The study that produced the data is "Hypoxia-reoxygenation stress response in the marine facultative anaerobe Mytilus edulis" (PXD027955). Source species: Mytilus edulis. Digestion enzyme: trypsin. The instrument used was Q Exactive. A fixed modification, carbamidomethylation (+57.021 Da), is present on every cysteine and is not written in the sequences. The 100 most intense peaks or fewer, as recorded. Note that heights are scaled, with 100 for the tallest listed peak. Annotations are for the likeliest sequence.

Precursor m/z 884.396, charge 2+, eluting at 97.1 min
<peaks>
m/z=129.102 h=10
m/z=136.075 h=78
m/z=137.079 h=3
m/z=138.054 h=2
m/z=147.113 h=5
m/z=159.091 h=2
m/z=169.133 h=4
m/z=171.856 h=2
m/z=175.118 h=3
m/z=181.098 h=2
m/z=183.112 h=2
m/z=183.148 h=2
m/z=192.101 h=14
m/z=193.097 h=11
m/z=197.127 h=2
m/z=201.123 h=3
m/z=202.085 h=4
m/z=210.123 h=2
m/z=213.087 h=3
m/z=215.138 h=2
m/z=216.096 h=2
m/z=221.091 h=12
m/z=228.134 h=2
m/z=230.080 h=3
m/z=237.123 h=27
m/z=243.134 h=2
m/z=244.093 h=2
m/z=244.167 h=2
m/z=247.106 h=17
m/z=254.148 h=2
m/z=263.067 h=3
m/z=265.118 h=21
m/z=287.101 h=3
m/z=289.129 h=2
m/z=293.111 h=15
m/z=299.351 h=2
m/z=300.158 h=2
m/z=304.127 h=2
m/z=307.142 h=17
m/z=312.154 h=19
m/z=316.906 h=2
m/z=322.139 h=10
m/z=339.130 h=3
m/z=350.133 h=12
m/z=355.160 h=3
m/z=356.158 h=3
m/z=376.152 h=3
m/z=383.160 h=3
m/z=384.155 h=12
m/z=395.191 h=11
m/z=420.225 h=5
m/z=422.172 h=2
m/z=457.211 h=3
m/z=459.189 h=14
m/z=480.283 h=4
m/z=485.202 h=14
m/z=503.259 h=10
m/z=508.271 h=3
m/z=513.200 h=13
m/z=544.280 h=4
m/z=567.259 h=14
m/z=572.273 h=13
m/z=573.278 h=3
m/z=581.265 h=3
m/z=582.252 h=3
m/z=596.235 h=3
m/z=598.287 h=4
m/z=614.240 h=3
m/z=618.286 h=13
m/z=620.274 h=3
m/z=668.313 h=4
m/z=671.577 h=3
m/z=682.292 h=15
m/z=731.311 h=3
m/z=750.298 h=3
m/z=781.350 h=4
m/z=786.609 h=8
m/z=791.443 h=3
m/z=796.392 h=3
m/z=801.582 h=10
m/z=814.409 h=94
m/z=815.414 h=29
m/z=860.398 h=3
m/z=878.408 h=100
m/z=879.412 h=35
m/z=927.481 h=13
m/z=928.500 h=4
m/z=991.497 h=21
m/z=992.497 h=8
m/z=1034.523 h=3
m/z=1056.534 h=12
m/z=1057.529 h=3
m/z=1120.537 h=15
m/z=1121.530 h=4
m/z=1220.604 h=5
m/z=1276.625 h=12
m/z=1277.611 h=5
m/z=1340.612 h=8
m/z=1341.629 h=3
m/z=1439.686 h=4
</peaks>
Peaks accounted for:
147.11	y1 +K
307.14	y2 +C
420.23	y3 +L
567.26	y4 +M[Oxidation]
682.29	y5 +D
781.35	y6 +V
878.41	y7 +P
991.50	y8 +I
1120.54	y9 +E
1340.61	y11 +GY
265.12	b2 +YT
485.20	b4 +YG
129.10	y1-H2O
289.13	y2-H2O
503.26	y4-CH4SO
618.29	y5-CH4SO
814.41	y7-CH4SO
860.40	y7-H2O
1056.53	y9-CH4SO
1276.63	y11-CH4SO
1439.69	y12-CH4SO
247.11	b2-H2O
237.12	a2
169.13	int PV-CO
193.10	int YG-CO
197.13	int PV
215.14	int EI-CO
221.09	int YG
243.13	int EI
263.07	int DM[Oxidation]
293.11	int YE
304.13	int TYG-H2O
312.15	int PVD
322.14	int TYG
350.13	int GYE
376.15	int DM[Oxidation]L
384.16	int YGY
459.19	int PVDM[Oxidation]
513.20	int YGYE
572.27	int PVDM[Oxidation]L
136.08	Y immonium
137.08	Y immonium iso1
573.28	int PVDM[Oxidation]L iso1
815.41	y7-CH4SO iso1
879.41	y7 iso1
992.50	y8 iso1
1057.53	y9-CH4SO iso1
Hits:
  YTYGYEIPVDM[Oxidation]LCK: 90%
PTMs: oxidation on M11 | Chemical formula: C80H118N16O25S2 | Protein's organism: Mytilus edulis | Observed mass: 1766.777 Da